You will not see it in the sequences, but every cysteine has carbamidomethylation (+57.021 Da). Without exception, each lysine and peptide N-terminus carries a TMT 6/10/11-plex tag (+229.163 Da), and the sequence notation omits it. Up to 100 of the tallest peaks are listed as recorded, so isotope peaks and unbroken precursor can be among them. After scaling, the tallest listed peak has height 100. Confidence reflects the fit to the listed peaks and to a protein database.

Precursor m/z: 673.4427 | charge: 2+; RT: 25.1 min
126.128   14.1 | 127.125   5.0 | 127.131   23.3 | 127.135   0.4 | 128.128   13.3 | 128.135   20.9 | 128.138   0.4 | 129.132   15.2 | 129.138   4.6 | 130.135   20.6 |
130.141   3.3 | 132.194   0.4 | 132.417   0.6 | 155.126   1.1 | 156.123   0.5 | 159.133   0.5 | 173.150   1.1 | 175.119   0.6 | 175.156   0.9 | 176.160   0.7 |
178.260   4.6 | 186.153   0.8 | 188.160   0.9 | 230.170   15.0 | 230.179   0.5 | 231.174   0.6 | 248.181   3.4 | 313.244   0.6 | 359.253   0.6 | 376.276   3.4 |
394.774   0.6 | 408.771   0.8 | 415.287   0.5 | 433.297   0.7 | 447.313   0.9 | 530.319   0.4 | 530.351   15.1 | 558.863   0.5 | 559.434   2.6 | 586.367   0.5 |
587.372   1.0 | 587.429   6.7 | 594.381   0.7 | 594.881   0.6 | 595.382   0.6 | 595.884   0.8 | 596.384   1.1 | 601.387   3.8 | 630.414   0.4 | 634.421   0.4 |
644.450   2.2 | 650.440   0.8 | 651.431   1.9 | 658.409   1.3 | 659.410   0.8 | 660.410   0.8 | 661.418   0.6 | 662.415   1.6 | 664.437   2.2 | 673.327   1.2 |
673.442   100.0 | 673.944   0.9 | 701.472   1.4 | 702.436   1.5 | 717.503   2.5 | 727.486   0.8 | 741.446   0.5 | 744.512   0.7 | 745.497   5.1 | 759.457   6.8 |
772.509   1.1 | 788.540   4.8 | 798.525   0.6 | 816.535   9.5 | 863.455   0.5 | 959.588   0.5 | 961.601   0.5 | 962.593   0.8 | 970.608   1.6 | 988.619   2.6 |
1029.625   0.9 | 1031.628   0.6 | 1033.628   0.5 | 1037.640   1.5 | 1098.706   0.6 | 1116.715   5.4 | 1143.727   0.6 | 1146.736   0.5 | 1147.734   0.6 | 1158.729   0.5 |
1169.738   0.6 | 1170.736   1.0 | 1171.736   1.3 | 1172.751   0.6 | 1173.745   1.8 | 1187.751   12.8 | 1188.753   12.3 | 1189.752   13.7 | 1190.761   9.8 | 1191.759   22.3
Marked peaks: 376.276 is y1+ +K, 433.297 is y2+ +G, 530.351 is y3+ +P, 601.387 is y4+ +A, 702.436 is y5+ +T, 759.457 is y6+ +G, 587.429 is b1+ +K, 644.450 is b2+ +G, 745.497 is b3+ +T, 816.535 is b4+ +A, 408.771 is b4++, 970.608 is b6+ +PG, 359.253 is y1-NH3+, 415.287 is y2-H2O+, 741.446 is y6-H2O+, 727.486 is b3-H2O+, 798.525 is b4-H2O+, 559.434 is a1+, 717.503 is a3+, 788.540 is a4+, 664.437 is precursor-H2O++, 673.442 is precursor++, 230.170 is intact tag, 126.128 is tag reporter, 127.125 is tag reporter, 127.131 is tag reporter, 127.135 is tag reporter, 128.128 is tag reporter, 128.135 is tag reporter, 128.138 is tag reporter, 129.132 is tag reporter, 129.138 is tag reporter, 130.135 is tag reporter, 130.141 is tag reporter, 231.174 is intact tag iso1, 673.944 is precursor++ iso1
Best hit: KGTAPGK [99%]
Mods: only the fixed ones
Monoisotopic mass: 1344.8698 Da
Intensity explained: 70%
Bond coverage: 6 of 6
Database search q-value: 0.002
Precursor neutral mass: 1344.871 Da

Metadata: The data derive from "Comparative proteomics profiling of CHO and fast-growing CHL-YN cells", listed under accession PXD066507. Biological source: Cricetulus griseus. Sample details: tmt channels: CHO-K1-IgG cells, CHL-YN-IgG cells, lung tissue (triplicates); fraction: 24. Proteolysis: trypsin. Instrument = Orbitrap Fusion Lumos; fragmentation = HCD.